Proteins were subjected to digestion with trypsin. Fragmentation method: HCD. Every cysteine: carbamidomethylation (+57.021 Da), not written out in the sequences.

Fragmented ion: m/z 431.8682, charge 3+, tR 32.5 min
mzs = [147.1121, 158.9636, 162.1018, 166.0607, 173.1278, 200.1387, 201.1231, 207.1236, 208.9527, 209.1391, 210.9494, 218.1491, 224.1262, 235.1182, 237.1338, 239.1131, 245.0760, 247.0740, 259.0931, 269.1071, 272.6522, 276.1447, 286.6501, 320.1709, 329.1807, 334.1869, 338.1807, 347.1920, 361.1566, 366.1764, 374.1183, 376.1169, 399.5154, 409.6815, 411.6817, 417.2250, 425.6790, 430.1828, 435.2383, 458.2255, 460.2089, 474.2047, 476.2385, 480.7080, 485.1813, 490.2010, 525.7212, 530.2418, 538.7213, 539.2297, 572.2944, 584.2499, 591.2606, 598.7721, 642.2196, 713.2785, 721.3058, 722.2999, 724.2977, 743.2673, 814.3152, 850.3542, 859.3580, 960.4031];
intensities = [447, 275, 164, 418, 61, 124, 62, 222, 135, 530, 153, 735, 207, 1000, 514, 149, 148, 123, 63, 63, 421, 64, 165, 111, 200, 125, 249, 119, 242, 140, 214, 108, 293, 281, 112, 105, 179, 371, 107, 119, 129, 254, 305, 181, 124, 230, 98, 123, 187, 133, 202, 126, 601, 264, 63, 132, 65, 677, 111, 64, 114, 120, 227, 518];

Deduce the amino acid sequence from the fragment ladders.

Converting the precursor at m/z 431.8682 (3+) to neutral mass gives 1292.583 Da.

The y ions, taken from the C-terminus, build up from water plus a proton (19.018):
y1 147.1121: +128.0943 = K
y2 218.1491: +71.0370 = A
y3 347.1920: +129.0429 = E
y4 476.2385: +129.0465 = E
y5 591.2606: +115.0221 = D
y6 722.2999: +131.0393 = M
y7 859.3580: +137.0581 = H
y8 960.4031: +101.0451 = T
Step from the last y ion to MH+: 333.19 = an unresolved gap

b fragments, read from the N-terminus, starting with one proton (1.007):
b2 235.1182: +234.1109 = a gap that may be A + Y, or F + S, or H + P (this step gives no order)
b3 334.1869: +99.0687 = V
b4 435.2383: +101.0514 = T
b5 572.2944: +137.0561 = H

Partial sequence: [234.1109 Da]VTHMDEEAK.

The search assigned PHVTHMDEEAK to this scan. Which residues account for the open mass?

Gap 234.1109 -> PH (234.112)
Total: 1292.582 Da calculated, 1292.583 Da from the precursor.

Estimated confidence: almost certain
What each peak is:
y1: 147.1121
y2: 218.1491
y3: 347.1920
y4: 476.2385
y5: 591.2606
y6: 722.2999
y7: 859.3580
y7^2+: 430.1828
y8: 960.4031
y8^2+: 480.7080
y9^2+: 530.2418
y10^2+: 598.7721
y10^3+: 399.5154
b2: 235.1182
b3: 334.1869
b4: 435.2383
b5: 572.2944
b5^2+: 286.6501
b7^2+: 409.6815
b8^2+: 474.2047
b9^2+: 538.7213
y2-H2O: 200.1387
y2-NH3: 201.1231
y3-H2O: 329.1807
y4-H2O: 458.2255
b4-H2O: 417.2250
a2: 207.1236
internal HV-CO: 209.1391
internal HV: 237.1338
internal TH: 239.1131
internal DE: 245.0760
internal MD: 247.0740
internal EE: 259.0931
internal HM: 269.1071
internal HVT-H2O: 320.1709
internal HVT: 338.1807
internal DEE: 374.1183
internal MDE: 376.1169
internal THMD: 485.1813